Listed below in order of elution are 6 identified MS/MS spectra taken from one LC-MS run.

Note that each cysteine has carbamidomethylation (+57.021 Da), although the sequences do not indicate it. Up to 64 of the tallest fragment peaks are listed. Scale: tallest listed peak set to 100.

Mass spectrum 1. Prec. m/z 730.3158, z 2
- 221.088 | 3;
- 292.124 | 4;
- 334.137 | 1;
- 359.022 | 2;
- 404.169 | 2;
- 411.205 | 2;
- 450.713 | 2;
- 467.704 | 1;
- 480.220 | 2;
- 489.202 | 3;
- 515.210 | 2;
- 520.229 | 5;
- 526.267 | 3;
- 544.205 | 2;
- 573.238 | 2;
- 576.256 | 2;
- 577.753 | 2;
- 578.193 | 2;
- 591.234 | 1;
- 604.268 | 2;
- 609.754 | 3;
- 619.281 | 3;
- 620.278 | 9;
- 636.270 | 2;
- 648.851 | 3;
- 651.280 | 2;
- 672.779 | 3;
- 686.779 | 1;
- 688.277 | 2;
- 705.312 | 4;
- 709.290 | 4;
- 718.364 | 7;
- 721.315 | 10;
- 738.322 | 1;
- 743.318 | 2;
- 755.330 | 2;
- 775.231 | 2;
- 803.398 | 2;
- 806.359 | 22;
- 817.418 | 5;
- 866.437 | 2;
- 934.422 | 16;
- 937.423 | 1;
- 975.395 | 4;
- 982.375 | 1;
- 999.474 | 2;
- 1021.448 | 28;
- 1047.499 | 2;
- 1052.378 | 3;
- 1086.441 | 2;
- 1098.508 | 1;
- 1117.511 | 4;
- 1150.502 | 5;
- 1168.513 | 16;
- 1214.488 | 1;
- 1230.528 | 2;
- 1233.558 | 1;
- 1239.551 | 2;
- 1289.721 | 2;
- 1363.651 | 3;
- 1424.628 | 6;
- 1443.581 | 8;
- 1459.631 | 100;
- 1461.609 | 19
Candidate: GYAFSQTDESQAR, probability 99%
Cleavages seen: 7 of 12; Species: Periconia digitata; Observed mass: 1458.617 Da
Peak labels:
  221.088 b2
  292.124 b3
  620.278 y11^2
  636.270 b6-H2O
  705.312 y6
  721.315 precursor-H2O^2
  755.330 b7
  806.359 y7
  934.422 y8
  982.375 b9-NH3
  1021.448 y9
  1150.502 y10-H2O
  1168.513 y10
  1214.488 b11
  1239.551 y11
  1459.631 precursor

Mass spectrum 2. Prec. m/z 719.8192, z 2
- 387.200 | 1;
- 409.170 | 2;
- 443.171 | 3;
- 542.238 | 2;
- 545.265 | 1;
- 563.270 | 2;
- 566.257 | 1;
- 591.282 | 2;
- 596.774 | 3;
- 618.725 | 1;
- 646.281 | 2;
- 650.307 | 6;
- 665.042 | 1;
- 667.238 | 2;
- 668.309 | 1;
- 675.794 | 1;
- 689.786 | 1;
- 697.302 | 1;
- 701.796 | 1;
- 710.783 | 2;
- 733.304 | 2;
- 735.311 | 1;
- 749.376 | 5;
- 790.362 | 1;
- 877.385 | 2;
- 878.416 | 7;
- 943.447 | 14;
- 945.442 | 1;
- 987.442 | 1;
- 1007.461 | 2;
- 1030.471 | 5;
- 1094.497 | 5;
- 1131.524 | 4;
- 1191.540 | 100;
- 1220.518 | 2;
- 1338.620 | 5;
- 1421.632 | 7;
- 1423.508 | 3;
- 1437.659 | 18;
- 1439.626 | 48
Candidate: SGYTSPLSGSDPDR, probability 90%
Cleavages seen: 6 of 13; Species: Periconia digitata; Observed mass: 1437.624 Da
Peak labels:
  387.200 y3
  409.170 b4
  566.257 y11^2
  646.281 y6
  733.304 y7
  943.447 y9
  1030.471 y10
  1131.524 y11
Probable second peptide in the scan: TFPSEEVSSTEAR, charge 2, m/z 720.33; its peaks: y6 650.307, y7 749.376, b7 790.362, b8 877.385, y8 878.416, y9 1007.461, y10 1094.497, y11 1191.540, y12 1338.620

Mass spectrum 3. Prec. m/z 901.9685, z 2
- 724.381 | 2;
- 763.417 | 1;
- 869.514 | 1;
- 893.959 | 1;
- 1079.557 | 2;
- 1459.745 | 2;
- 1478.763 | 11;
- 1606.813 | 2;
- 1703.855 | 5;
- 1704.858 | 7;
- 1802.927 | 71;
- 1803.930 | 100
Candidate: VPEPSTLTTNTIDSTVK, probability 90%
Cleavages seen: 4 of 16; Species: Periconia digitata; Observed mass: 1801.922 Da
Peak labels:
  724.381 b7
  763.417 y7
  1079.557 y10
  1459.745 y14-H2O
  1606.813 y15
  1703.855 y16
  1704.858 y16+i
  1802.927 precursor
  1803.930 precursor+i

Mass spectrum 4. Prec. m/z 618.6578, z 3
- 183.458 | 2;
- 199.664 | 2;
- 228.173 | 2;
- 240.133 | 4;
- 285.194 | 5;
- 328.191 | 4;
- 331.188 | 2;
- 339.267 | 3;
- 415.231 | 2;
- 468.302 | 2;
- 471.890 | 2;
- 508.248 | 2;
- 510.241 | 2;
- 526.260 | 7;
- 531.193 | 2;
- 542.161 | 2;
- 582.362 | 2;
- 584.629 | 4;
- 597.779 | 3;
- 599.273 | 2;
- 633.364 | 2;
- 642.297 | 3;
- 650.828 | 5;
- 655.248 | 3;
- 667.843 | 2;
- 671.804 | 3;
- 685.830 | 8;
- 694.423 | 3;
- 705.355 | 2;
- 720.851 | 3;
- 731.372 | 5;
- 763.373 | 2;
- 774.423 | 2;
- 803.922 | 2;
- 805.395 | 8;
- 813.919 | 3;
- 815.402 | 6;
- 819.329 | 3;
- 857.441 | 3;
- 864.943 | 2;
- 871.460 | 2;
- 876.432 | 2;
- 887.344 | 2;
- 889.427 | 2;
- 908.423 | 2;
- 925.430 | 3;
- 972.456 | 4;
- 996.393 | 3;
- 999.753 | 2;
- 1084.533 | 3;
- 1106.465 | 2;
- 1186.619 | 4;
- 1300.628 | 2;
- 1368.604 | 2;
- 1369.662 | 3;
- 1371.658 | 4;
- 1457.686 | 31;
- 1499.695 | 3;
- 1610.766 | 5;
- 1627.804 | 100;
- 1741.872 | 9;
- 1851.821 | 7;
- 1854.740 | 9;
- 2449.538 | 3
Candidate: LIGLSANTIDSHEGWIK, probability 90%
Cleavages seen: 4 of 16; Species: Periconia digitata; Observed mass: 1852.952 Da
Peak labels:
  667.843 b13-NH3^2
  685.830 y12^2
  720.851 y13-NH3^2
  805.395 y15-H2O^2
  1084.533 y9
  1457.686 y13
  1610.766 y15-NH3
  1627.804 y15

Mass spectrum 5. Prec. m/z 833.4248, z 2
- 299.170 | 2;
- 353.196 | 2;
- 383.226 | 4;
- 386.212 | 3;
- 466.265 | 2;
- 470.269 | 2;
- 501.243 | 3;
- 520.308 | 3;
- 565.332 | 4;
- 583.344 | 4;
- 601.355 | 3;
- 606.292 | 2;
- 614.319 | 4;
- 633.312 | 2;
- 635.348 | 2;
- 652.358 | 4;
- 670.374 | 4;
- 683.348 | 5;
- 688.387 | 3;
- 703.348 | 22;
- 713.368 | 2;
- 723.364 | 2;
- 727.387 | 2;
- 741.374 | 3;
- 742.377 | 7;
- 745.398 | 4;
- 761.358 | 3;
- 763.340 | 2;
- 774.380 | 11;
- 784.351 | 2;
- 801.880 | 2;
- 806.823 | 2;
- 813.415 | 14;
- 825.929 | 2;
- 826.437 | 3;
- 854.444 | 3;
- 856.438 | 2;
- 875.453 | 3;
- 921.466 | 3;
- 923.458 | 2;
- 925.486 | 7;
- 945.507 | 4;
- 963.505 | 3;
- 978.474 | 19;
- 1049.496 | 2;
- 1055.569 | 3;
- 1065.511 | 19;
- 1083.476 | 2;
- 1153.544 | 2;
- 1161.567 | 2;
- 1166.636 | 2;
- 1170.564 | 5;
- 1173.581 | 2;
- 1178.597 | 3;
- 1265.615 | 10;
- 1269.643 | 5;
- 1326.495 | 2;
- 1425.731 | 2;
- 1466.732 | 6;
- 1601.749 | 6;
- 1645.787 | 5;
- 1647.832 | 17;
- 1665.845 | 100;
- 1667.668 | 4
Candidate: LSTVSLSGFAPSNMVR, probability 99%
Cleavages seen: 8 of 15; Species: Periconia digitata; Observed mass: 1664.835 Da
Peak labels:
  383.226 b4-H2O
  470.269 b5-H2O
  583.344 b6-H2O
  601.355 b6
  606.292 y5
  633.312 y12^2
  670.374 b7-H2O
  688.387 b7
  703.348 y6
  727.387 b8-H2O
  745.398 b8
  774.380 y7
  921.466 y8
  945.507 b10-H2O
  963.505 b10
  978.474 y9
  1065.511 y10
  1161.567 y11-NH3
  1178.597 y11
  1265.615 y12
  1665.845 precursor

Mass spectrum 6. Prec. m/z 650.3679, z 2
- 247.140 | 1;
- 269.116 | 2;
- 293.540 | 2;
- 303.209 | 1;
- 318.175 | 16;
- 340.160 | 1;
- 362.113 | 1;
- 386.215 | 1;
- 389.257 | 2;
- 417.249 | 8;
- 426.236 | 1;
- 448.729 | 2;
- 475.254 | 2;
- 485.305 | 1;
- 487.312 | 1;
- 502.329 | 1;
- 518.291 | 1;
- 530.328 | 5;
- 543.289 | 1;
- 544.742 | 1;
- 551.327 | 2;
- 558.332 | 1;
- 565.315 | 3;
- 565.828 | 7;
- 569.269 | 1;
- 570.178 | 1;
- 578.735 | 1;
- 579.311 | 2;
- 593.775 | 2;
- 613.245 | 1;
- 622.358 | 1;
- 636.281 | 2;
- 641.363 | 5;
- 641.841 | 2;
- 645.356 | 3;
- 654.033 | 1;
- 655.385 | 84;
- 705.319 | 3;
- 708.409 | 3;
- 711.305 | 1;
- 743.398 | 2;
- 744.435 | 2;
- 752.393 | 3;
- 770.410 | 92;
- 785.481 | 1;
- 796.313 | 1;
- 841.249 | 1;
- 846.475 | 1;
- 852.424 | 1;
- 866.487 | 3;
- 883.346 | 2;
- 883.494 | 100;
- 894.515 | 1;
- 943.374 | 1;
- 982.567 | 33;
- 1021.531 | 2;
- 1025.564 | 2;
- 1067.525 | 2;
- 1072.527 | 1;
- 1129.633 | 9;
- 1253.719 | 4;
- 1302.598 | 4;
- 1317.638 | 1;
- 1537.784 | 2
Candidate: GLFVIDPNGIVR, probability 99%
Cleavages seen: 6 of 11; Species: Periconia digitata; Observed mass: 1298.721 Da
Peak labels:
  247.140 internal FV
  318.175 b3
  417.249 b4
  475.254 internal FVID
  530.328 b5
  558.332 y5
  565.315 y10^2
  641.363 precursor-H2O^2
  645.356 b6
  655.385 y6
  752.393 y7-H2O
  770.410 y7
  866.487 y8-NH3
  883.494 y8
  982.567 y9
  1129.633 y10

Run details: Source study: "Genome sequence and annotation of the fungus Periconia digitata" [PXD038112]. In terms of species, the sample is from Periconia digitata. Peptides were generated by digestion with trypsin. MS used: timsTOF Pro.